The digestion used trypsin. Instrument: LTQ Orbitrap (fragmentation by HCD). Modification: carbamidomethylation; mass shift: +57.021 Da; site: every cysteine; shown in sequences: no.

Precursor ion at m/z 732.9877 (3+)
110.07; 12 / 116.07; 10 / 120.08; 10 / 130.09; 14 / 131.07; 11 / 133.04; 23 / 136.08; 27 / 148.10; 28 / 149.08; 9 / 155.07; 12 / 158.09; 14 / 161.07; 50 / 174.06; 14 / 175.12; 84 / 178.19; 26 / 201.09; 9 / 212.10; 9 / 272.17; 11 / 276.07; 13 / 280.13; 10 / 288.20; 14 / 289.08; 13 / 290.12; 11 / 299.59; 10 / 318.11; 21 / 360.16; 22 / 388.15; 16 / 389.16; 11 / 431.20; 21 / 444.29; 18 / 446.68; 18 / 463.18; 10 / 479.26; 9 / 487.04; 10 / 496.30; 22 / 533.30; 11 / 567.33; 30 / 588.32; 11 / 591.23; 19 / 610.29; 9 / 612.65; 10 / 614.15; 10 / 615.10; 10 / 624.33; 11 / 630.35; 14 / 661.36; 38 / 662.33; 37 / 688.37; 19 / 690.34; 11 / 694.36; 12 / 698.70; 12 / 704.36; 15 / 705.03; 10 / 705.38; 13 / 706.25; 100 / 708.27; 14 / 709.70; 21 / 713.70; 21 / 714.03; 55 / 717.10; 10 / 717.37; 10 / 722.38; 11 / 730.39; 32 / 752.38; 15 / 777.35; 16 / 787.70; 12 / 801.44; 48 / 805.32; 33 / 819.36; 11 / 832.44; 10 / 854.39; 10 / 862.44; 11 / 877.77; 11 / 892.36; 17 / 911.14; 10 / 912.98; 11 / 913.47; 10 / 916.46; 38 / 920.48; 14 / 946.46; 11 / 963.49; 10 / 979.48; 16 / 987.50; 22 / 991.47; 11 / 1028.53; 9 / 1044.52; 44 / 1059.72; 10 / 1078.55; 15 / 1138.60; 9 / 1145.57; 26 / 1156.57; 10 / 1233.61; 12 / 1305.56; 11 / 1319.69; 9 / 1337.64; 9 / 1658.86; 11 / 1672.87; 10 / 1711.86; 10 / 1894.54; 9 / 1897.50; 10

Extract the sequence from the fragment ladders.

The 3+ precursor at m/z 732.9877 corresponds to a neutral mass of 2195.941 Da.

y series, C-terminal residue first, counted from water plus a proton (19.018):
y1 175.12: +156.10 = R
y2 288.20: +113.08 = L/I
y4 496.30: +208.10 = possibly A + H (order not shown)
y5 567.33: +71.03 = A
y6 730.39: +163.06 = Y
y7 801.44: +71.05 = A
y8 916.46: +115.02 = D
y9 987.50: +71.04 = A
y10 1044.52: +57.02 = G
y11 1145.57: +101.05 = T
From: last y ion; to: whole peptide (MH+); difference: 1051.38 = a gap that this step does not resolve

b ions in order from the N-terminus, measured from a proton (1.007):
b2 318.11: +317.10 = possibly M + W (order not shown)
b3 431.20: +113.09 = L/I
b4 591.23: +160.03 = C(+57.02)
b5 706.25: +115.02 = D
b6 805.32: +99.07 = V
b7 892.36: +87.04 = S

Joining the ladders at b 892.36 and y 1145.57: 160.03 = C(+57.02)

Combined: [317.10]LCDVSCTGADAYA[208.10]LR. These steps give only the mass of each gap. Mass does not tell L from I, so L stands for either.

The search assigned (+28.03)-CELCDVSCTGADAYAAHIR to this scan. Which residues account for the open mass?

(+28.03)-C(+57.02)E weighs 317.105, for the gap of 317.10.
AH weighs 208.096, for the gap of 208.10.
Total: 2195.940 Da calculated, 2195.941 Da from the precursor.

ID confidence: strong
Matched peaks:
y1	175.12
y2	288.20
y4	496.30
y5	567.33
y6	730.39
y7	801.44
y8	916.46
y9	987.50
y10	1044.52
y11	1145.57
b2	318.11
b3	431.20
b4	591.23
b5	706.25
b6	805.32
b7	892.36
y1-17	158.09
a1	161.07
a2	290.12
immonium H	110.07
immonium C(cam)	133.04
immonium Y	136.08